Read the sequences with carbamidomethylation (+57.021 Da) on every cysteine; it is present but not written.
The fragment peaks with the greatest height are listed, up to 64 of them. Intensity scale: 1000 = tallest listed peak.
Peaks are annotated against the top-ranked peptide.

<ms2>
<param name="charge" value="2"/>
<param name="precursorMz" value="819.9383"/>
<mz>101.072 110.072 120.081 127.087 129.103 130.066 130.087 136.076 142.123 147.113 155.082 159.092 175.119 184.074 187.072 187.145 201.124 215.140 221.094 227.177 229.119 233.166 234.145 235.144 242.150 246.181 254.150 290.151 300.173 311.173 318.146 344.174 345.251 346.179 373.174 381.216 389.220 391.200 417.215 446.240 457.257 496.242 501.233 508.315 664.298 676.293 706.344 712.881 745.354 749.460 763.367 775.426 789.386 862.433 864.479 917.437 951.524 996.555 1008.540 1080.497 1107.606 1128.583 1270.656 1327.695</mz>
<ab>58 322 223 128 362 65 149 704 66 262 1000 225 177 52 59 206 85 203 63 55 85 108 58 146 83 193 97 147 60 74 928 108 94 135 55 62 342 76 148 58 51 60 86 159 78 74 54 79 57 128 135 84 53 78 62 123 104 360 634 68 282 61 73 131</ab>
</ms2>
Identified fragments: 147.113: y1, 246.181: y2, 345.251: y3, 508.315: y4, 749.460: y6, 864.479: y7, 951.524: y8, 1008.540: y9, 1107.606: y10, 1270.656: y11, 1327.695: y12, 712.881: y13^2, 215.140: b2, 129.103: y1-H2O, 130.087: y1-NH3, 187.145: a2, 318.146: internal-PGY, 373.174: internal-GSDL, 391.200: internal-QYV, 417.215: internal-PGYV, 101.072: Imm-Q, 136.076: Imm-Y
Call: LTPGYVGSDLQYVVK [firm]
PTMs: none; Molecular formula: C76H119N17O23; Mass error: -2.7 ppm; Bond coverage: 12 of 14; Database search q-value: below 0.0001; Source protein: Peroxisomal ATPase PEX1 (NCU01809, Q1K540); Precursor neutral mass: 1637.862 Da; Stretches of unproven order: L1-T2, L10-Q11

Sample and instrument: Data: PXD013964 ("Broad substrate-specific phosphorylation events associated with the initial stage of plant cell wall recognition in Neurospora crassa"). Derived from Neurospora crassa. Sample details: strain: FGSC 2489; genotype: wild type; medium: Vogel's salts, pre-grown on 2% sucrose; treatment: D-xylose; dose: 2 mM; time: 2 minute. Proteins were digested with trypsin. Note that the instrument was Q Exactive.